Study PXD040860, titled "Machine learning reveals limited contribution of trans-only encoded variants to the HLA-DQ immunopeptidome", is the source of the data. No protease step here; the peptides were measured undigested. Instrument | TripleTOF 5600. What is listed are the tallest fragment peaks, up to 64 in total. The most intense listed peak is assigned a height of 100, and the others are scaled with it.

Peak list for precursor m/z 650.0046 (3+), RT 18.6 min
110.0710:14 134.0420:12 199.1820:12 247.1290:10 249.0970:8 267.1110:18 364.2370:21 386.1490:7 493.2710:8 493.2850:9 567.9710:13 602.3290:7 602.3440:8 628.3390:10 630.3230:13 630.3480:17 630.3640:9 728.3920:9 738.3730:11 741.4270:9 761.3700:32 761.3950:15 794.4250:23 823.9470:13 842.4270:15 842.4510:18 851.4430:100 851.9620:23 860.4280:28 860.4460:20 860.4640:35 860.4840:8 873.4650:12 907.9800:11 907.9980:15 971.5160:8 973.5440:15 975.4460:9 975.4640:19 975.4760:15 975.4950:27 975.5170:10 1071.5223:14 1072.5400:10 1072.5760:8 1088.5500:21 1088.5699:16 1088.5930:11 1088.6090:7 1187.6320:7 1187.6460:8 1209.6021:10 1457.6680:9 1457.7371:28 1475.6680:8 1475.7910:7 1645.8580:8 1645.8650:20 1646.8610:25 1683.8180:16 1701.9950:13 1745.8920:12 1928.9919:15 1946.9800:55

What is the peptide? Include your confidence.
LIHEHMVITDRIENID, 0.99

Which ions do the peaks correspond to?
m/z 110.07: immonium H
m/z 134.04: y1
m/z 199.18: a2
m/z 247.13: y2
m/z 364.24: b3
m/z 493.27: b4
m/z 602.34: a5
m/z 630.35: b5
m/z 728.39: y12^2
m/z 761.37: b6
m/z 794.43: b13^2
m/z 842.43: b7-H2O
m/z 851.44: b14^2
m/z 860.45: b7
m/z 907.98: b15^2
m/z 973.54: b8
m/z 975.48: y8
m/z 1071.52: y9-NH3
m/z 1072.54: y9-NH3 M+1
m/z 1088.55: y9
m/z 1187.63: y10
m/z 1683.82: b14-H2O

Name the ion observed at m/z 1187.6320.
The ion at m/z 1187.6320 is y10, corresponding to the last 10 residues (VITDRIENID), charge 1+.